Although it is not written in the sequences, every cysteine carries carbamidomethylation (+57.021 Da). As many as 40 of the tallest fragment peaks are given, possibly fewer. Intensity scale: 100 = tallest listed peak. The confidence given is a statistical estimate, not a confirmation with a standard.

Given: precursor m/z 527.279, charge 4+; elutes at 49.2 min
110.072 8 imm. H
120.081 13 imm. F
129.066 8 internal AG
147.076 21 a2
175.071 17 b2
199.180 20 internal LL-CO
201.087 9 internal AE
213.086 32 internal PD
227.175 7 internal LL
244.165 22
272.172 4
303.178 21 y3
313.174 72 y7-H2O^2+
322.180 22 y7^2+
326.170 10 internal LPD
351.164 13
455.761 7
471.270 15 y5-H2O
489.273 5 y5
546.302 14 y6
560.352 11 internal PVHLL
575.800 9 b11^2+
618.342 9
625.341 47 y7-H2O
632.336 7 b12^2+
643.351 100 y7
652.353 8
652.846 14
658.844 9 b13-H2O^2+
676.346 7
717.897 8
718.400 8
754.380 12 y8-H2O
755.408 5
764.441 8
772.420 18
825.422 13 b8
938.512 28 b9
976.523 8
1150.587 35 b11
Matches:
1) SSGFPVHLLPDIAEPGSVAGR (90%)
Modifications: none | Calculated monoisotopic mass: 2105.0906 Da | Share of listed intensity explained: 80% | Bonds covered: 9 of 20 | Protein match: Sedoheptulokinase (SHPK, Q9UHJ6) | Position in protein: 219-239 | Species: Homo sapiens | Observed mass: 2105.087 Da

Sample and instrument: Biological source: Homo sapiens. Proteins were digested with trypsin. The peptide ions were fragmented by HCD.